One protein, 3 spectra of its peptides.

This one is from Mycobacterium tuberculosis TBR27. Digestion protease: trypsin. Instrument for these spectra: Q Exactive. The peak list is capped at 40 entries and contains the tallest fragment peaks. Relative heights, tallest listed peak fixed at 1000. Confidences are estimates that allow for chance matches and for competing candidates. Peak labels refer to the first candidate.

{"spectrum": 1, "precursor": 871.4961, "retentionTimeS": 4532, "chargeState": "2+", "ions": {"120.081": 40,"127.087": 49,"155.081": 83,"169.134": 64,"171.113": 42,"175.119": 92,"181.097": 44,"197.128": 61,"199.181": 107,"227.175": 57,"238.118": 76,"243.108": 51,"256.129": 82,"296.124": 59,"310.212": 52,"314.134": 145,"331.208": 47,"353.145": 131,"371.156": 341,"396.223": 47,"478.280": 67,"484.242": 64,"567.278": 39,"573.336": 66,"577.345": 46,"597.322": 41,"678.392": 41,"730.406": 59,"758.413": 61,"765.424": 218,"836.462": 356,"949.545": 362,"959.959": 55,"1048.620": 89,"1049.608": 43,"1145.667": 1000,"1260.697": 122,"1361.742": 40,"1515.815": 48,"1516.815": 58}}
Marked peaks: [(175.12, "y1"), (331.21, "y3"), (478.28, "y4"), (577.35, "y5"), (678.39, "y6"), (765.42, "y7"), (836.46, "y8"), (949.55, "y9"), (1048.62, "y10"), (1145.67, "y11"), (573.34, "y11++"), (1260.70, "y12"), (1361.74, "y13"), (1515.82, "y15"), (758.41, "y15++"), (227.18, "b2"), (597.32, "b6"), (199.18, "a2"), (127.09, "internal GP-CO"), (155.08, "internal GP"), (169.13, "internal PV-CO"), (171.11, "internal LG"), (197.13, "internal PV"), (238.12, "internal GPT-H2O"), (256.13, "internal GPT"), (296.12, "internal PTD-H2O"), (310.21, "internal PVL"), (314.13, "internal PTD"), (371.16, "internal GPTD"), (120.08, "F immonium"), (1049.61, "y10 M+1"), (1516.82, "y15 M+1")]
Best match: LLGPTDPVLASTVFGVR (99%)

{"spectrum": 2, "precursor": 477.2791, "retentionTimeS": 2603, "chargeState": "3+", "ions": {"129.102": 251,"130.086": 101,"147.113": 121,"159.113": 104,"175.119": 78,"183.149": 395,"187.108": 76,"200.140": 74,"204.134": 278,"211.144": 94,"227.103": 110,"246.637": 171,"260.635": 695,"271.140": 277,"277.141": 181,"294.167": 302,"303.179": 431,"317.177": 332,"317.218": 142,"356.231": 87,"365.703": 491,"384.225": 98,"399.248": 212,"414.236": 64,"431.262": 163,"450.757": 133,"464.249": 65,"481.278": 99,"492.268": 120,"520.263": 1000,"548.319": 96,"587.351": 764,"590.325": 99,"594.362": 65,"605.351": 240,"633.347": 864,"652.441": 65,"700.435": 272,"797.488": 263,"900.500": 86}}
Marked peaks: [(147.11, "y1"), (204.13, "y2"), (317.22, "y3"), (159.11, "y3++"), (431.26, "y4"), (587.35, "y6"), (700.44, "y7"), (797.49, "y8"), (399.25, "y8++"), (294.17, "b2"), (520.26, "b4"), (260.64, "b4++"), (633.35, "b5"), (317.18, "b5++"), (365.70, "b6++"), (900.50, "b8"), (450.76, "b8++"), (129.10, "y1-H2O"), (130.09, "y1-NH3"), (187.11, "y2-NH3"), (414.24, "y4-NH3"), (277.14, "b2-NH3"), (492.27, "a4"), (605.35, "a5"), (183.15, "internal IP-CO"), (211.14, "internal IP"), (227.10, "internal PE"), (271.14, "internal GVN"), (384.23, "internal IGVN"), (481.28, "internal PIGVN"), (594.36, "internal PIGVNI")]
Best match: HRPEIPIGVNIGK (99%)

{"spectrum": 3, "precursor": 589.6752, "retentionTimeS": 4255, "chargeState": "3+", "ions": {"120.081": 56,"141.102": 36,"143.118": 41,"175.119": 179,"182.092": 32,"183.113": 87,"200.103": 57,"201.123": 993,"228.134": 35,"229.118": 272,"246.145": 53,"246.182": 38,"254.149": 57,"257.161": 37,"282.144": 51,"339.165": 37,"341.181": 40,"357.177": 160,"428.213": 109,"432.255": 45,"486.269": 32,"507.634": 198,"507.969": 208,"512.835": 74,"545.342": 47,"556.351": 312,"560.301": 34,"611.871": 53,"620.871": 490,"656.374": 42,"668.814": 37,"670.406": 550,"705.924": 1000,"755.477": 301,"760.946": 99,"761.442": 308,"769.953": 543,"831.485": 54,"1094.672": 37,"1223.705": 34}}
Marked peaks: [(175.12, "y1"), (432.26, "y4"), (545.34, "y5"), (755.48, "y7"), (512.84, "y9++"), (556.35, "y10++"), (620.87, "y11++"), (670.41, "y12++"), (705.92, "y13++"), (769.95, "y14++"), (229.12, "b2"), (357.18, "b3"), (428.21, "b4"), (257.16, "y2-NH3"), (1094.67, "y10-NH3"), (1223.71, "y11-NH3"), (611.87, "y11-H2O++"), (760.95, "y14-H2O++"), (761.44, "y14-NH3++"), (339.17, "b3-H2O"), (201.12, "a2"), (200.10, "internal QA"), (486.27, "internal ESLR")]
Best match: DLQAVESLRPILSAVR (99%)

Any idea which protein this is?
Dihydroorotate dehydrogenase (quinone) (pyrD, P9WHL1).

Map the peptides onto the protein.
LLGPTDPVLASTVFGVR (41-57), HRPEIPIGVNIGK (134-146), DLQAVESLRPILSAVR (187-202).

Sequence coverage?
46 of 357 residues (13%).